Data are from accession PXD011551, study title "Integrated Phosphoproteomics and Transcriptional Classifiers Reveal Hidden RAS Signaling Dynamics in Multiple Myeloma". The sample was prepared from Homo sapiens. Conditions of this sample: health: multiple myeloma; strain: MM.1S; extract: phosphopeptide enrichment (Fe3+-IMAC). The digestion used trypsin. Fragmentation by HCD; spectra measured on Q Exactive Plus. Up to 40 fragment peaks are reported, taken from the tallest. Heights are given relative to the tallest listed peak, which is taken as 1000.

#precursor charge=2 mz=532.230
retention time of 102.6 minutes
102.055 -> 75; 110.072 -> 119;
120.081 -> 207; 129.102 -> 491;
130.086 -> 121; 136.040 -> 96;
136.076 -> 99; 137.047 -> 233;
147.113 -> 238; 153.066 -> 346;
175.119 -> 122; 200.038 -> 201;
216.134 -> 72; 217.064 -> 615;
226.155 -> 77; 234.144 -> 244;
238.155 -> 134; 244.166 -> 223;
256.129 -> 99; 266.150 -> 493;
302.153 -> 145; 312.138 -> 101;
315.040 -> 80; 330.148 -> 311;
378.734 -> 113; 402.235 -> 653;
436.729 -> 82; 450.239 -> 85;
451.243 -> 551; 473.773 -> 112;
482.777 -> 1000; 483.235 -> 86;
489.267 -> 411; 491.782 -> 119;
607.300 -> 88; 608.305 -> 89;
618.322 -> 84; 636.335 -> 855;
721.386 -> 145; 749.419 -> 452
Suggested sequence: S[+79.9663]M[+15.9949]IFSPASK
ID confidence: 0.99
Formula: C43H71N10O17PS
Theoretical neutral mass: 1062.4457 Da
Intensity explained: 50%
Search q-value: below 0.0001
From protein: Stromal interaction molecule 2 (STIM2, Q9P246)
Organism: Homo sapiens
Observed mass: 1062.445 Da
Stretches of unproven order: S1-M2, P6-A7
Peaks accounted for: y1+ (147.11); y2+ (234.14); y4+ (402.24); y5+ (489.27); y6+ (636.34); y7+ (749.42); b2+ (315.04); y1-H2O+ (129.10); y1-NH3+ (130.09); y2-H2O+ (216.13); y6-H2O+ (618.32); b2-H3PO4+ (217.06); b3-H3PO4+ (330.15); int(SPA) (256.13); F immonium (120.08)